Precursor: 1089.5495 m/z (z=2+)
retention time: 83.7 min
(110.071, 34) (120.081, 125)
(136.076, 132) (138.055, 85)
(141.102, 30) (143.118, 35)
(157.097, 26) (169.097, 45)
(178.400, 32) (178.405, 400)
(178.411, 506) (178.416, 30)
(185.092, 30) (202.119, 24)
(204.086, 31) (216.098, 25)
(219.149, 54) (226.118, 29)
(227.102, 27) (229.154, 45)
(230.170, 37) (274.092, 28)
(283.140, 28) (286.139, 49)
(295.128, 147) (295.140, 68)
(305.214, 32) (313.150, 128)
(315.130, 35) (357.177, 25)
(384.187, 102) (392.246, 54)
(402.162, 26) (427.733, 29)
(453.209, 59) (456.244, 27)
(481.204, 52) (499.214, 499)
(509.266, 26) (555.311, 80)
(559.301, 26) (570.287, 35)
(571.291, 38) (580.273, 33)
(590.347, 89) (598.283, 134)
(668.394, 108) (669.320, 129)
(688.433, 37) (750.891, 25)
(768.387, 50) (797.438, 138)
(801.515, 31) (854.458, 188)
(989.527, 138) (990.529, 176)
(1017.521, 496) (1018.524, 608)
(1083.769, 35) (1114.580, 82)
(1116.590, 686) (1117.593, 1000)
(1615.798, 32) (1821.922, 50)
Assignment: (+304.21)-SYIEGYVPSQADVAVFE
Match confidence: 0.99
Modifications: a TMTpro tag on the N-terminus; Elemental formula: C94[13C]7H149N19[15N]2O32; Theoretical neutral mass: 2177.0853 Da; Precursor mass error: -0.4 ppm; Intensity explained: 52%; Bonds covered: 8 of 16; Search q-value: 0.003; Protein match: Elongation factor 1-beta (EEF1B2, P24534); Position in protein: 23-39; Order taken from the database: P8-V15, F16-E17
Peak assignments:
  295.128 y2
  392.246 b1
  555.311 b2
  668.394 b3
  797.438 b4
  854.458 b5
  1017.521 b6
  1116.590 b7
  989.527 a6
  286.139 int(ADV)
  295.140 int(PSQ-H2O)
  313.150 int(PSQ)
  315.130 int(QAD)
  357.177 int(ADVA)
  384.187 int(PSQA)
  402.162 int(SQAD)
  499.214 int(PSQAD)
  598.283 int(PSQADV)
  120.081 imm. F
  136.076 imm. Y
  305.214 whole tag
  1018.524 b6 isotope

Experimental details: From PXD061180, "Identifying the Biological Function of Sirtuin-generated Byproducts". The material is from Homo sapiens. Experimental condition: strain: HCT116; material: cell lysate; extract: soluble fraction after 48-58 °C heat gradient; multiplexed treatments: water control, O-acetyl-ADP-ribose, ADP-ribose, nicotinamide, NAD, AMP (1 mM each). The proteins were cleaved with trypsin. Mass spectrometer Orbitrap Fusion Lumos, fragmentation HCD.